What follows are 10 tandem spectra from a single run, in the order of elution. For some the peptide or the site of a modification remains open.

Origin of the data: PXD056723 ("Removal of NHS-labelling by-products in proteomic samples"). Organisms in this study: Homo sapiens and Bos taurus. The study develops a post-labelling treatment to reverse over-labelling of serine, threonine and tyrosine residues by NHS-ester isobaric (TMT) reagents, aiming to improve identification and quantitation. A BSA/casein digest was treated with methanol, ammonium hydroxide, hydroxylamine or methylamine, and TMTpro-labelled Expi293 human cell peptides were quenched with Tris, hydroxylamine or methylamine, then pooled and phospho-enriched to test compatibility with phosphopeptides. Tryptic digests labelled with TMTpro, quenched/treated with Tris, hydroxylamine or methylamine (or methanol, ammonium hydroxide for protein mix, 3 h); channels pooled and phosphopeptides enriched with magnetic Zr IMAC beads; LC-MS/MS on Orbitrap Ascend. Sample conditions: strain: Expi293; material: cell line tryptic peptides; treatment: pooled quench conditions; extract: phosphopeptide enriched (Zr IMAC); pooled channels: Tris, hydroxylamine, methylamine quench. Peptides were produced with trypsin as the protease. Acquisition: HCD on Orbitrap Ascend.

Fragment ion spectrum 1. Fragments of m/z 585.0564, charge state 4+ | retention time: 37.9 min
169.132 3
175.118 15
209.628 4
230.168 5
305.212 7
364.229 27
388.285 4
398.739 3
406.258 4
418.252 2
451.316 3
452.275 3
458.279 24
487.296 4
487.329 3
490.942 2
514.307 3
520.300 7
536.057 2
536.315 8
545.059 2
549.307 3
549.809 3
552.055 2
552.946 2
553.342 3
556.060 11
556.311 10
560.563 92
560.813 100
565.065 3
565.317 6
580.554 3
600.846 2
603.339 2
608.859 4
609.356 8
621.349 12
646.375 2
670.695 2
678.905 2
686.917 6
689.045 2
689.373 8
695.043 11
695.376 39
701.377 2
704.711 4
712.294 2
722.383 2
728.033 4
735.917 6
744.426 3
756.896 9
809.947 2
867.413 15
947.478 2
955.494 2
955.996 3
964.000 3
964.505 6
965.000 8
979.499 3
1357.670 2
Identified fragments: {"175.12": "y1 +R", "418.25": "y3 +SR", "209.63": "y3(2+)", "364.23": "y6(2+) +PVI", "490.94": "y10(3+)", "406.26": "b1 +[TMTpro]-T", "520.30": "b2 +N", "621.35": "b3 +T", "867.41": "b5 +MN[Deamidated]", "514.31": "y4-NH3", "398.74": "y7-H2O(2+)", "686.92": "y10-H3PO4(2+)", "744.43": "y11-H3PO4(2+)", "809.95": "y12-H3PO4(2+)", "603.34": "b3-H2O", "756.90": "b9-H3PO4(2+)", "560.56": "precursor-H3PO4(4+)", "580.55": "precursor-H2O(4+)", "553.34": "internal PVISR", "305.21": "whole tag", "560.81": "precursor-H3PO4(4+) 13C"}
Sequence: [TMTpro]-TNTMN[Deamidated]GS[Phospho]K[TMTpro]SPVISRR (65%)

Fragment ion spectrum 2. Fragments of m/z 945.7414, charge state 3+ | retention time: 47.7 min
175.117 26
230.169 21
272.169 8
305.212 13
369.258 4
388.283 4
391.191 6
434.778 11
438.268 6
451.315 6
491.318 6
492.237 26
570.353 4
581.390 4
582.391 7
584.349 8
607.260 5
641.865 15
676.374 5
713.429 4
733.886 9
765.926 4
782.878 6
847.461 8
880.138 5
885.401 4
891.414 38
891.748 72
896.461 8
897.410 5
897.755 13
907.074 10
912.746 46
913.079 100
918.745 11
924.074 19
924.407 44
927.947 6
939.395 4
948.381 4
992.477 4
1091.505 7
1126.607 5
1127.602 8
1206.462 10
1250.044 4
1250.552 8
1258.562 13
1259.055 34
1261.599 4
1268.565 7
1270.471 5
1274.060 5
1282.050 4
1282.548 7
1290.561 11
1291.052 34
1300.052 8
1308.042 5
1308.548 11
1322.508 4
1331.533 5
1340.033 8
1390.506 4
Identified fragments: {"175.12": "y1 +R", "391.19": "y3 +SE", "492.24": "y4 +T", "607.26": "y5 +D", "1270.47": "y10", "369.26": "b1(2+) +[TMTpro]-K[TMTpro]", "434.78": "b2(2+) +M", "491.32": "b3(2+) +L", "584.35": "b5(2+) +GE", "641.87": "b6(2+) +D", "782.88": "b8(2+) +S[Phospho]D", "948.38": "y8-CH4SO", "1206.46": "y10-CH4SO", "676.37": "b7-H3PO4(2+)", "733.89": "b8-H3PO4(2+)", "912.75": "precursor-H3PO4(3+)", "924.07": "precursor-CH4SO(3+)", "939.40": "precursor-H2O(3+)", "305.21": "whole tag", "913.08": "precursor-H3PO4(3+) 13C", "924.41": "precursor-CH4SO(3+) 13C"}
Sequence: [TMTpro]-K[TMTpro]MLGEDS[Phospho]DEEEEM[Oxidation]DTSER selected as M+1 (99%)
PTMs: a TMTpro tag on the N-terminus, a TMTpro tag on K1, phosphorylation on S7 and oxidation on M13 | Intensity explained: 46% | Cleavages seen: 10 of 17 | Protein's organism: Homo sapiens | Order taken from the database: G4-E5, S7-D8, E9-M13, S16-E17

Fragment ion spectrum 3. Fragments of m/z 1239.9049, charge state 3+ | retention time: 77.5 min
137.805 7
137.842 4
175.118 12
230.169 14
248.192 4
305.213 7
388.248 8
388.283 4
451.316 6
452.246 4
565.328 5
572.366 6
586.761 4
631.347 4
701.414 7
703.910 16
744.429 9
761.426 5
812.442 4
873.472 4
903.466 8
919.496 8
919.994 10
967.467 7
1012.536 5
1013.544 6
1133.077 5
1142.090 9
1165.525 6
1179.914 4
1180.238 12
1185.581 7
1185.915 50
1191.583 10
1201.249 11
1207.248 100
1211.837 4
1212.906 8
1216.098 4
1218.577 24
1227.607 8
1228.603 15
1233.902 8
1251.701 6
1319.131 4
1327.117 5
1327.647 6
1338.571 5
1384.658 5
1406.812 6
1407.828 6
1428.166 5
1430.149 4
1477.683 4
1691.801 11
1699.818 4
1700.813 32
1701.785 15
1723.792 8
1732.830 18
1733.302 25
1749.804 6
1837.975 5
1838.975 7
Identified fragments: {"175.12": "y1 +R", "631.35": "y5", "744.43": "y6 +L", "873.47": "y7 +E", "1406.81": "y9 +K[TMTpro]T", "703.91": "y9(2+)", "761.43": "y10(2+) +D", "1837.98": "y13 +SQT", "919.50": "y13(2+)", "1012.54": "y15(2+) +SV", "1227.61": "y19(2+)", "452.25": "b1 +[TMTpro]-M[Oxidation]", "565.33": "b2 +L", "967.47": "b6", "1133.08": "y17-NH3(2+)", "572.37": "b3-CH4SO", "701.41": "b4-CH4SO", "903.47": "b6-CH4SO", "1165.53": "b8-H3PO4", "1233.90": "precursor-NH3(3+)", "305.21": "whole tag", "919.99": "y13(2+) 13C", "1838.98": "y13 13C"}
Sequence: [TMTpro]-M[Oxidation]LAESDES[Phospho]GDEESVSQTDK[TMTpro]TELQNTLR selected as M+1 (80%); [TMTpro]-M[Oxidation]LAES[Phospho]DESGDEESVSQTDK[TMTpro]TELQNTLR selected as M+1 (10%)

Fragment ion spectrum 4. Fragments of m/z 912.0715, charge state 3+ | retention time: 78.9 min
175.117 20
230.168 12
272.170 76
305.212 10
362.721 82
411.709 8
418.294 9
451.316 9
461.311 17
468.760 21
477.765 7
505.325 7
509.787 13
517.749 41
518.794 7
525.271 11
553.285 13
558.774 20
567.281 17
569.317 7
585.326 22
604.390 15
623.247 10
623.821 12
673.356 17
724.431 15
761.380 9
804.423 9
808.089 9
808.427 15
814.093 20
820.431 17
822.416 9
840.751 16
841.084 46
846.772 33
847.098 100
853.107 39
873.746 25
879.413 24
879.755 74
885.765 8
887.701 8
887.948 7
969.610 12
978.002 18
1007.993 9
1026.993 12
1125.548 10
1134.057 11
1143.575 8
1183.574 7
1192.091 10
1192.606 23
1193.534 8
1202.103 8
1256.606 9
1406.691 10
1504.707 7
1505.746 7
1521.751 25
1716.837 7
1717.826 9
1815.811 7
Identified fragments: {"175.12": "y1 +R", "272.17": "y2 +P", "623.25": "y5 +PSS[Phospho]", "461.31": "b1 +[TMTpro]-R", "822.42": "b4 +PPS[Phospho]", "411.71": "b4(2+)", "517.75": "b6(2+) +PD", "567.28": "b7(2+) +V", "623.82": "b8(2+) +I", "673.36": "b9(2+) +V", "525.27": "y5-H3PO4", "724.43": "b4-H3PO4", "362.72": "b4-H3PO4(2+)", "468.76": "b6-H3PO4(2+)", "558.77": "b7-NH3(2+)", "879.41": "precursor-H3PO4(3+)", "305.21": "whole tag"}
Sequence: [TMTpro]-RPPS[Phospho]PDVIVLS[Phospho]DNEQPSS[Phospho]PR (80%); [TMTpro]-RPPS[Phospho]PDVIVLS[Phospho]DNEQPS[Phospho]SPR (5%)
Protein's organism: Homo sapiens

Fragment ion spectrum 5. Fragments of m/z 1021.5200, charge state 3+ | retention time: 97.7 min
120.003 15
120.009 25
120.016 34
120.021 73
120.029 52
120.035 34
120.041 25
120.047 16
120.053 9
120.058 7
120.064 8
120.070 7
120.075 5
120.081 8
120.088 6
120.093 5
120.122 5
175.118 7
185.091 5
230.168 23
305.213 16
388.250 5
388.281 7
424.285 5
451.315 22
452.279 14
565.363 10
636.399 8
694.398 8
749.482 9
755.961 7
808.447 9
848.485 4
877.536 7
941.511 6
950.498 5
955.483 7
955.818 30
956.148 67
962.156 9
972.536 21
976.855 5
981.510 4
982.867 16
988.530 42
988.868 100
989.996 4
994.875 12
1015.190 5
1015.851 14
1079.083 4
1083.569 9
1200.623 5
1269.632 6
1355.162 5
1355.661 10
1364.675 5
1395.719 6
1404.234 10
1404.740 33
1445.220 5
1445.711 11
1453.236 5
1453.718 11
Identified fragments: {"451.32": "y1 +K[TMTpro]", "694.40": "y3 +NE", "808.45": "y4 +N", "1083.57": "y6 +FQ", "1269.63": "y8 +AD", "452.28": "b1 +[TMTpro]-F", "565.36": "b2 +L", "636.40": "b3 +A", "749.48": "b4 +L", "877.54": "b5 +Q", "755.96": "b8(2+) +SK[TMTpro]N", "990.00": "b12(2+)", "424.29": "a1", "988.53": "precursor-H3PO4(3+)", "1015.19": "precursor-H2O(3+)", "120.08": "Imm-F", "305.21": "whole tag", "988.87": "precursor-H3PO4(3+) 13C"}
Sequence: [TMTpro]-FLALQSK[TMTpro]NS[Phospho]DADFQNNEK[TMTpro] selected as M+1 (50%); [TMTpro]-FLALQSK[TMTpro]N[Deamidated]S[Phospho]DADFQNNEK[TMTpro] (30%); [TMTpro]-FLALQS[Phospho]K[TMTpro]NSDADFQNNEK[TMTpro] selected as M+1 (15%)
Protein's organism: Homo sapiens

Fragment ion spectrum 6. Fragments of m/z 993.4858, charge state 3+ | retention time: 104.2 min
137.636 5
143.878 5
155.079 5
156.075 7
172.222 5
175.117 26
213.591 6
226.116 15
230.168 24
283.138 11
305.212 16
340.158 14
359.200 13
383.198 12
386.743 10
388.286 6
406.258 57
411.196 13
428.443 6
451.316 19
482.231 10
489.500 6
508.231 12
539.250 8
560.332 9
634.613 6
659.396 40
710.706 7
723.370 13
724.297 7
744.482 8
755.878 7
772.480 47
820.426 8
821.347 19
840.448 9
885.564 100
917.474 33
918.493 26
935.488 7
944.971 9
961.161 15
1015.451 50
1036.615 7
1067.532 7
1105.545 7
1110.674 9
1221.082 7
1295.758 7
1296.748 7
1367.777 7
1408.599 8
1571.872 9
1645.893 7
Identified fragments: {"175.12": "y1 +R", "359.20": "y3 +PS", "724.30": "y6 +PTS[Phospho]", "821.35": "y7 +P", "1015.45": "y9 +PP", "508.23": "y9(2+)", "406.26": "b1 +[TMTpro]-T", "560.33": "b3 +PG", "659.40": "b4 +V", "772.48": "b5 +L", "885.56": "b6 +L", "1110.67": "b9 +PGA", "1295.76": "b12 +GGA", "723.37": "y7-H3PO4", "820.43": "y8-H3PO4", "917.47": "y9-H3PO4", "1105.55": "y11-H3PO4", "744.48": "a5", "155.08": "internal PG", "226.12": "internal PGA", "283.14": "internal PGAG", "340.16": "internal PGAGG", "411.20": "internal PGAGGA", "305.21": "whole tag"}
Sequence: [TMTpro]-TPGVLLPGAGGAAGFGM[Oxidation]TSPPPPTS[Phospho]PSR selected as M+1 (90%); [TMTpro]-TPGVLLPGAGGAAGFGM[Oxidation]TSPPPPT[Phospho]SPSR selected as M+1 (5%)
PTMs: a TMTpro tag on the N-terminus, oxidation on M17 and phosphorylation on S25 | Intensity explained: 66% | Cleavages seen: 12 of 27 | Order taken from the database: P2-G3, P7-A9, G10-A12, A13-S19, P23-S25, P26-S27

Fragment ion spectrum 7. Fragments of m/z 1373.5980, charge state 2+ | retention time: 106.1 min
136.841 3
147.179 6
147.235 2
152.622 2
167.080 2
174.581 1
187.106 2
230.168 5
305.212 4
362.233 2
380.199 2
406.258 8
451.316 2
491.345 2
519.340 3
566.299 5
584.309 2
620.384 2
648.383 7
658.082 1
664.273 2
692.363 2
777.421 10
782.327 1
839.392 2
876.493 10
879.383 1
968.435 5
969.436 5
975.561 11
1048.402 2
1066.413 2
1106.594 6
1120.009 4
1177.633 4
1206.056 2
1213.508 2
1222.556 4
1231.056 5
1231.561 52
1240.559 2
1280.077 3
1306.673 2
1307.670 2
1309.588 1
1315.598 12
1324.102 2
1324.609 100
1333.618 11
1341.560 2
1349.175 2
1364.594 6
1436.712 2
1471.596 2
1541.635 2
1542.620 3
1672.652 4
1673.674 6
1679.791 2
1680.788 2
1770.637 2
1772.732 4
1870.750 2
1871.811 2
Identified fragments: {"187.11": "y2 +PA", "664.27": "y6", "1066.41": "y10", "1770.64": "y16", "406.26": "b1 +[TMTpro]-T", "519.34": "b2 +L", "648.38": "b3 +E", "777.42": "b4 +E", "876.49": "b5 +V", "975.56": "b6 +V", "1106.59": "b7 +M", "1177.63": "b8 +A", "1306.67": "b9 +E", "1679.79": "b12 +EED", "566.30": "y6-H3PO4", "839.39": "y9-H3PO4", "968.44": "y10-H3PO4", "1048.40": "y10-H2O", "1341.56": "y13-H3PO4", "1541.64": "y15-H3PO4", "1672.65": "y16-H3PO4", "1231.06": "b20-H3PO4(2+)", "491.35": "a2", "620.38": "a3", "1324.10": "precursor-H3PO4(2+)", "1364.59": "precursor-NH3(2+)", "305.21": "whole tag", "969.44": "y10-H3PO4 13C", "1231.56": "b20-H3PO4(2+) 13C", "1307.67": "b9 13C", "1324.61": "precursor-H3PO4(2+) 13C", "1680.79": "b12 13C"}
Sequence: [TMTpro]-TLEEVVMAEEEDEGTDRPGS[Phospho]PA selected as M+1 (95%); [TMTpro]-TLEEVVMAEEEDEGT[Phospho]DRPGSPA selected as M+1 (5%)
PTMs: a TMTpro tag on the N-terminus and phosphorylation on S20 | Intensity explained: 74% | Cleavages seen: 12 of 21 | Protein's organism: Homo sapiens | Order taken from the database: E10-D12, E13-D16, R17-S20, P21-A22

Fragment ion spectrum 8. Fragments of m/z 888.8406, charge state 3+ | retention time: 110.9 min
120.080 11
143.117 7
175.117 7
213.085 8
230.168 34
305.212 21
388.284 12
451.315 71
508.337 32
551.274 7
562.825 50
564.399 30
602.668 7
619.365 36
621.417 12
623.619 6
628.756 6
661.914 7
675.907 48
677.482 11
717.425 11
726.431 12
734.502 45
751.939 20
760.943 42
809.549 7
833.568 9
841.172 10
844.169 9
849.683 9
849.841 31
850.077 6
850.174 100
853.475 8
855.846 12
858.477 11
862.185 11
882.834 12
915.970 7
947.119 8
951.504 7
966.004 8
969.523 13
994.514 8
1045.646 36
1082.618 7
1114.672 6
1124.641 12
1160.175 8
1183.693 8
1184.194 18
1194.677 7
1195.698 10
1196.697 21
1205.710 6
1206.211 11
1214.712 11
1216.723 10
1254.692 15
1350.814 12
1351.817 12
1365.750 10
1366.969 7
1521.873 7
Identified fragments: {"451.32": "y1 +K[TMTpro]", "564.40": "y2 +L", "677.48": "y3 +L", "734.50": "y4 +G", "833.57": "y5 +V", "1045.65": "y7 +PD", "1124.64": "b5", "562.83": "b5(2+)", "619.37": "b6(2+) +L", "1350.81": "b7 +L", "675.91": "b7(2+)", "726.43": "b8(2+) +T", "915.97": "b11(2+) +S[Phospho]PD", "1114.67": "y8-H3PO4", "717.43": "b8-H2O(2+)", "760.94": "b9-H3PO4(2+)", "855.85": "precursor-H3PO4(3+)", "882.83": "precursor-NH3(3+)", "213.09": "internal PD", "305.21": "whole tag", "1351.82": "b7 13C"}
Sequence: [TMTpro]-AK[TMTpro]NSDLLTS[Phospho]PDVGLLK[TMTpro] selected as M+1 (98%)
PTMs: a TMTpro tag on the N-terminus, a TMTpro tag on K2, phosphorylation on S9 and a TMTpro tag on K16 | Intensity explained: 47% | Cleavages seen: 10 of 15 | Order taken from the database: A1-D5, P10-D11

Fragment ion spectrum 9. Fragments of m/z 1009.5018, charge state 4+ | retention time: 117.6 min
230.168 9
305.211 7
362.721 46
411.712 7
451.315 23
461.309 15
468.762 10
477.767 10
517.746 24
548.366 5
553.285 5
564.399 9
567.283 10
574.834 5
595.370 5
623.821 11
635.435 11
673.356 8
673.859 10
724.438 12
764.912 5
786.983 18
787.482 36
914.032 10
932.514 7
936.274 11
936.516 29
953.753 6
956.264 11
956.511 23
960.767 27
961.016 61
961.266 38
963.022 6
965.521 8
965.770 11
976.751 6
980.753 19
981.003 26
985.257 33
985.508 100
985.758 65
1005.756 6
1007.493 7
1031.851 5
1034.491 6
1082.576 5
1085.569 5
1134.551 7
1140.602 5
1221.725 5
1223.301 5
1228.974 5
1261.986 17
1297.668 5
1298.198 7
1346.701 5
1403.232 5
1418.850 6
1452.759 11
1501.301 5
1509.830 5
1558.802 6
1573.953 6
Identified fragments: {"451.32": "y1 +K[TMTpro]", "564.40": "y2 +L", "635.44": "y3 +A", "786.98": "y12(2+)", "461.31": "b1 +[TMTpro]-R", "411.71": "b4(2+) +PPS[Phospho]", "1034.49": "b6 +PD", "517.75": "b6(2+)", "567.28": "b7(2+) +V", "623.82": "b8(2+) +I", "673.36": "b9(2+) +V", "724.44": "b4-H3PO4", "362.72": "b4-H3PO4(2+)", "936.52": "b6-H3PO4", "468.76": "b6-H3PO4(2+)", "574.83": "b8-H3PO4(2+)", "1007.49": "b15-H3PO4(2+)", "305.21": "whole tag", "673.86": "b9(2+) 13C"}
Sequence: [TMTpro]-RPPS[Phospho]PDVIVLS[Phospho]DNEQPSS[Phospho]PRVNGLTTVALK[TMTpro] (75%); [TMTpro]-RPPS[Phospho]PDVIVLSDNEQPS[Phospho]S[Phospho]PRVNGLTTVALK[TMTpro] (5%)
Protein's organism: Homo sapiens

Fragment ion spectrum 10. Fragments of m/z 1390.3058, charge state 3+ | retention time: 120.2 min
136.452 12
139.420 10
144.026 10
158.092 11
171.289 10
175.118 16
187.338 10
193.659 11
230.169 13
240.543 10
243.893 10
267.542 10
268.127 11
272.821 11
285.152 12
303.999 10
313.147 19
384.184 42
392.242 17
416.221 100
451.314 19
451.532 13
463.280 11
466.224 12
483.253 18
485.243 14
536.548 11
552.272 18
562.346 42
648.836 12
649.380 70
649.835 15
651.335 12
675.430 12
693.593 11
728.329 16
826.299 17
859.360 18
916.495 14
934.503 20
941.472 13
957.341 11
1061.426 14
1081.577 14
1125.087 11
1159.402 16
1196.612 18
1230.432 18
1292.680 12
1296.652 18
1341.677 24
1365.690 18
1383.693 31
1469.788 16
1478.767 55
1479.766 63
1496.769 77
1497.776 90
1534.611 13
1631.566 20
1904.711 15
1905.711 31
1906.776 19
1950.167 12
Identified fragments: {"175.12": "y1 +R", "416.22": "y4 +PGS", "826.30": "y8", "957.34": "y9 +M", "1159.40": "y11 +SD", "1230.43": "y12 +A", "1631.57": "y16", "1904.71": "y19 +SSV", "392.24": "b1 +[TMTpro]-S", "463.28": "b2 +A", "562.35": "b3 +V", "649.38": "b4 +S", "934.50": "b7 +PST", "1081.58": "b8 +F", "1296.65": "b10 +NT", "1383.69": "b11 +S", "1496.77": "b12 +I", "158.09": "y1-NH3", "485.24": "y5-H3PO4", "728.33": "y8-H3PO4", "859.36": "y9-H3PO4", "1061.43": "y11-H3PO4", "916.50": "b7-H2O", "1365.69": "b11-H2O", "1478.77": "b12-H2O", "1479.77": "b12-NH3", "285.15": "internal NAV", "313.15": "internal PTN", "384.18": "internal PTNA", "483.25": "internal PTNAV", "1497.78": "b12 13C", "1905.71": "y19 13C"}
Sequence: [TMTpro]-SAVSPSTFNTSIPTNAVSVVSSVDSAQASDMGGES[Phospho]PGSR selected as M+1 (75%); [TMTpro]-SAVSPSTFNTSIPTN[Deamidated]AVSVVSSVDSAQASDMGGES[Phospho]PGSR (10%)
Protein's organism: Homo sapiens